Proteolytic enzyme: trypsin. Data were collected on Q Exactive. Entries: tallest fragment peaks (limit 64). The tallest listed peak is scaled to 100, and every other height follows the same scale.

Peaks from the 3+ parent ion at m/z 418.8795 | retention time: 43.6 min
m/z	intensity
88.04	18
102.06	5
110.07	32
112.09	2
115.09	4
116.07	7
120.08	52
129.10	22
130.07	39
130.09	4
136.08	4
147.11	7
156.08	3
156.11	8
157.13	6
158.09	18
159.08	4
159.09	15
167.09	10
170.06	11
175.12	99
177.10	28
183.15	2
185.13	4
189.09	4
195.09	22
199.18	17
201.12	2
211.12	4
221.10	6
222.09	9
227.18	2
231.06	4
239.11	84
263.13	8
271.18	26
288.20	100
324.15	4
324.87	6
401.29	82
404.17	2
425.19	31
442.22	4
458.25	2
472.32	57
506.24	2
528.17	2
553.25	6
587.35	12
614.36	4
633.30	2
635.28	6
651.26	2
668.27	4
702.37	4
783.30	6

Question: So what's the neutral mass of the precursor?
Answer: 1253.617 Da, the result of (m/z minus 1.00728) times 3.

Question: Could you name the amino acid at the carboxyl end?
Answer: Arginine, i.e. R.

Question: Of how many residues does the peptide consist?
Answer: A total of 10 residues.

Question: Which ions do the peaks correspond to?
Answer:
m/z 175.12: y1
m/z 288.20: y2
m/z 401.29: y3
m/z 472.32: y4
m/z 587.35: y5
m/z 702.37: y6
m/z 239.11: b2
m/z 425.19: b3
m/z 553.25: b4
m/z 668.27: b5
m/z 783.30: b6
m/z 158.09: y1-NH3
m/z 271.18: y2-NH3
m/z 221.10: b2-H2O
m/z 651.26: b5-NH3
m/z 211.12: a2
m/z 157.13: internal AL-CO
m/z 185.13: internal AL
m/z 199.18: internal LI-CO
m/z 227.18: internal LI
m/z 231.06: internal DD
m/z 324.15: internal HW
m/z 88.04: immonium D
m/z 110.07: immonium H
m/z 112.09: immonium R-NH3
m/z 159.09: immonium W

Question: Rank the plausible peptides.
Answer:
  THWQDDALIR (99%)